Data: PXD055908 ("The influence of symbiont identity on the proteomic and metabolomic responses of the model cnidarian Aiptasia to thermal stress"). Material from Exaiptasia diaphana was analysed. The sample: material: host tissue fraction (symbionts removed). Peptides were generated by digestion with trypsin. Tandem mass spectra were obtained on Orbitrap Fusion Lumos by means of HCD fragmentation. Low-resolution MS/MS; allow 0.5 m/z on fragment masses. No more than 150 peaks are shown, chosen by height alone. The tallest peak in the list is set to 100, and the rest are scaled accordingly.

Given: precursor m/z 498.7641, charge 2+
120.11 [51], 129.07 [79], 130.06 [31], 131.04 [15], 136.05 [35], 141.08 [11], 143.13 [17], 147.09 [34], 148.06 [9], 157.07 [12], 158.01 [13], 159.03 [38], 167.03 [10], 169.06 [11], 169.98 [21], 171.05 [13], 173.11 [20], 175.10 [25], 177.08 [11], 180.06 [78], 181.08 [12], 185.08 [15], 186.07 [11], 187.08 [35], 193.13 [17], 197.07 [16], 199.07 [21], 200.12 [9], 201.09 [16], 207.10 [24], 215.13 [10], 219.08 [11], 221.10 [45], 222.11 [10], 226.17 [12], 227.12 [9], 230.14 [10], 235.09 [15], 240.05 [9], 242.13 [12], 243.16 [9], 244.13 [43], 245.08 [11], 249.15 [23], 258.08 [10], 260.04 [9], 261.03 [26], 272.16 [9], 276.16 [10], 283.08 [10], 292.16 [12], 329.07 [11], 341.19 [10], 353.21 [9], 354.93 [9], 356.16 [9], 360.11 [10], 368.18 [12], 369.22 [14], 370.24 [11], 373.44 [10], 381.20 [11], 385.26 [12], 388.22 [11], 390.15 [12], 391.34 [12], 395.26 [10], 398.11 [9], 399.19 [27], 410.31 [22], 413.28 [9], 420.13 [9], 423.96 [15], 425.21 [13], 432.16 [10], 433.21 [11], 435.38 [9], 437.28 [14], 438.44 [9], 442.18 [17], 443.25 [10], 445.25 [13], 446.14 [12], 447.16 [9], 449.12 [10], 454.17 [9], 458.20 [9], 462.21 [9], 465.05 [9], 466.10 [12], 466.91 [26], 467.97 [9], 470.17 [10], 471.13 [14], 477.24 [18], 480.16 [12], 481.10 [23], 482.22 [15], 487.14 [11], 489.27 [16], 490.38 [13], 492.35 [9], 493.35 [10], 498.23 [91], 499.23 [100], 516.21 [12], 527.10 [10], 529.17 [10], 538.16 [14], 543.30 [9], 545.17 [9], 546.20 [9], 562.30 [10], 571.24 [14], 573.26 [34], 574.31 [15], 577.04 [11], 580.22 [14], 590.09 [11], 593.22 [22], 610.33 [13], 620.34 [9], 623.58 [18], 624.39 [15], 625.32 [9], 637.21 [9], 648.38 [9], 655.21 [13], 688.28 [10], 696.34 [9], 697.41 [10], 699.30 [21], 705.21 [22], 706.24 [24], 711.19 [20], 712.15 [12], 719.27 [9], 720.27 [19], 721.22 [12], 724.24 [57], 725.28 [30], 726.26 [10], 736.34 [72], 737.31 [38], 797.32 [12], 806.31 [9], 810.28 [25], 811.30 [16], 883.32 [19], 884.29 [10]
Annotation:
- y1, 147.09
- y3, 388.22
- y4, 445.25
- y5, 516.21
- y6, 573.26
- y7, 736.34
- y8, 883.32
- b2, 261.03
- b4, 481.10
- y1-H2O, 129.07
- y2-H2O, 242.13
- b7-NH3, 720.27
- imm. Y, 136.05
- y6 isotope, 574.31
- b7-NH3 isotope, 721.22
- y8 isotope, 884.29
Ranking:
1) LM(ox)YGAGQLK (confident, 99%)
PTMs: oxidation on M2; Theoretical neutral mass: 995.5110 Da; Intensity explained: 16%; From protein: 3-hydroxyanthranilate 3,4-dioxygenase (A0A913WP72); Neutral mass: 995.514 Da; Order not fixed by the main ion series: Q7-L8